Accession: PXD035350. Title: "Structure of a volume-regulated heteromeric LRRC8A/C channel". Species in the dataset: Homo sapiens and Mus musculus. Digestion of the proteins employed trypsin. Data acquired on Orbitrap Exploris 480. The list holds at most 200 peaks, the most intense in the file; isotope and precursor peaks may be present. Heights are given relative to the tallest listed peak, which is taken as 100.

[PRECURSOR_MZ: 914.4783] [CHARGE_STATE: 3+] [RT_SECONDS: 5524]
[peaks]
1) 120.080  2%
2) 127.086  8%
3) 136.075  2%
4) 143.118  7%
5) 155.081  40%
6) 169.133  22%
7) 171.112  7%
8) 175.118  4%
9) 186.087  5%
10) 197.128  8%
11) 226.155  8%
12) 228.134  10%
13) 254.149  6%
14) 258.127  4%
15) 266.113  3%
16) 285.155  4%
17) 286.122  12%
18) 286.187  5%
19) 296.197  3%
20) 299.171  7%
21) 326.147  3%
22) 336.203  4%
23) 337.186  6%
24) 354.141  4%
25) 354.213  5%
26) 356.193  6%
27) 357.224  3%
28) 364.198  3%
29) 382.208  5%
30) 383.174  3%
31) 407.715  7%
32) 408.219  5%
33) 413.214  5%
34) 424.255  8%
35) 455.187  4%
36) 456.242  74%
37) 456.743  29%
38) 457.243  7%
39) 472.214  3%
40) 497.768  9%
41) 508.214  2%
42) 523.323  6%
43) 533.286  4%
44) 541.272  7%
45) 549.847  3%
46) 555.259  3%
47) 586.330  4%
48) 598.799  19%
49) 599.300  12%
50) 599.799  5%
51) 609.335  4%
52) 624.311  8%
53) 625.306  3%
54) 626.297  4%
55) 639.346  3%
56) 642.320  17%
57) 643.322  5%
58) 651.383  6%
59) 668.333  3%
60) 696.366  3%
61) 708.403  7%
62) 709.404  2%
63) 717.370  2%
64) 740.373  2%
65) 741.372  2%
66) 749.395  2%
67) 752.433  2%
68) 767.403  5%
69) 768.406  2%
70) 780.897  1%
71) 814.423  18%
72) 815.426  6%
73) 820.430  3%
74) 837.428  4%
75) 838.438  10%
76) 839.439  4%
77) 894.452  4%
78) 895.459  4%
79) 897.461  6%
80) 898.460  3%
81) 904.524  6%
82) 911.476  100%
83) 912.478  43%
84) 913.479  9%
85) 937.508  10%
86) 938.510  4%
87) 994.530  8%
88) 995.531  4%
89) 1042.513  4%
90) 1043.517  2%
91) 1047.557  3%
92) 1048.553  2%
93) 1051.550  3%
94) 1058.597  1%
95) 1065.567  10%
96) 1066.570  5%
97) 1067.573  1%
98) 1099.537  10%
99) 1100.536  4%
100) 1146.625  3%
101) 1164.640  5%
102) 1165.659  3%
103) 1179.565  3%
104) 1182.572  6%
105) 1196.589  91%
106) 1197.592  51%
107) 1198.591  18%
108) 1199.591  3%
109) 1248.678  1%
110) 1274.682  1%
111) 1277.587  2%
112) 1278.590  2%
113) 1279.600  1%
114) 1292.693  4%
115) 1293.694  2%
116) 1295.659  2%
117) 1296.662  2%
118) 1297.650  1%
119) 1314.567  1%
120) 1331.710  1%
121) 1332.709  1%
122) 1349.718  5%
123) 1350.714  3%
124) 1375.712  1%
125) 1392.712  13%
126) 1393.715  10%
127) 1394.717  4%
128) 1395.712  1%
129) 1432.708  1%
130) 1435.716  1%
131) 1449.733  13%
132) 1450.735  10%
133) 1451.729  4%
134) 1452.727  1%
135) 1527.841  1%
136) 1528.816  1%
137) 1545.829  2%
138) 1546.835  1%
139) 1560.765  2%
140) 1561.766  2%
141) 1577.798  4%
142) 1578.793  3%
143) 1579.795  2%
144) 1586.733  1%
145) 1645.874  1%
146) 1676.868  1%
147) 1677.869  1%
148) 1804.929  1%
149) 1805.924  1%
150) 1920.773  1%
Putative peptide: AVQGGGATPVVGAVQGPVPGMPPMTQAPR[Methyl] (prob. 0.80)
Observed mass: 2740.413 Da
Annotation: 127.086 [int GP-CO], 143.118 [a2], 155.081 [int GP], 169.133 [int PV-CO], 171.112 [b2], 186.087 [int QG], 197.128 [int PV], 228.134 [int VQ], 254.149 [int GPV], 285.155 [y5-NH3^2], 286.122 [int PGM], 286.187 [y2], 296.197 [int PVV], 299.171 [b3], 356.193 [b4], 357.224 [y3], 382.208 [int VQGP], 383.174 [int PGMP], 407.715 [y7^2], 408.219 [y7^2 isotope], 413.214 [b5], 424.255 [int PVVGA], 456.242 [y8^2], 456.743 [y8^2 isotope], 457.243 [y8^2 2nd isotope], 523.323 [int PVVGAV], 541.272 [b7], 555.259 [int PPMTQ], 586.330 [y5], 598.799 [y11^2], 599.300 [y11^2 isotope], 599.799 [y11^2 2nd isotope], 624.311 [b8-H2O], 626.297 [int PPMTQA], 642.320 [b8], 643.322 [b8 isotope], 717.370 [y6], 814.423 [y7], 815.426 [y7 isotope], 820.430 [b10-H2O], 838.438 [b10], 839.439 [b10 isotope], 894.452 [y8-NH3], 895.459 [y8-NH3 isotope], 911.476 [y8], 912.478 [y8 isotope], 913.479 [y8 2nd isotope], 937.508 [b11], 938.510 [b11 isotope], 994.530 [b12], 995.531 [b12 isotope], 1042.513 [y9], 1043.517 [y9 isotope], 1047.557 [b13-H2O], 1048.553 [b13-H2O isotope], 1065.567 [b13], 1066.570 [b13 isotope], 1067.573 [b13 2nd isotope], 1099.537 [y10], 1100.536 [y10 isotope], 1146.625 [b14-H2O], 1164.640 [b14], 1179.565 [y11-NH3], 1196.589 [y11], 1197.592 [y11 isotope], 1198.591 [y11 2nd isotope], 1199.591 [y11 3rd isotope], 1274.682 [b15-H2O], 1292.693 [b15], 1293.694 [b15 isotope], 1295.659 [y12], 1296.662 [y12 isotope], 1331.710 [b16-H2O], 1332.709 [b16-H2O isotope], 1349.718 [b16], 1350.714 [b16 isotope], 1392.712 [y13], 1393.715 [y13 isotope], 1394.717 [y13 2nd isotope], 1395.712 [y13 3rd isotope], 1432.708 [y14-NH3], 1449.733 [y14], 1450.735 [y14 isotope], 1451.729 [y14 2nd isotope], 1452.727 [y14 3rd isotope], 1528.816 [b18-NH3], 1545.829 [b18], 1546.835 [b18 isotope], 1560.765 [y15-NH3], 1561.766 [y15-NH3 isotope], 1577.798 [y15], 1578.793 [y15 isotope], 1579.795 [y15 2nd isotope], 1676.868 [y16], 1677.869 [y16 isotope], 1804.929 [y18], 1805.924 [y18 isotope]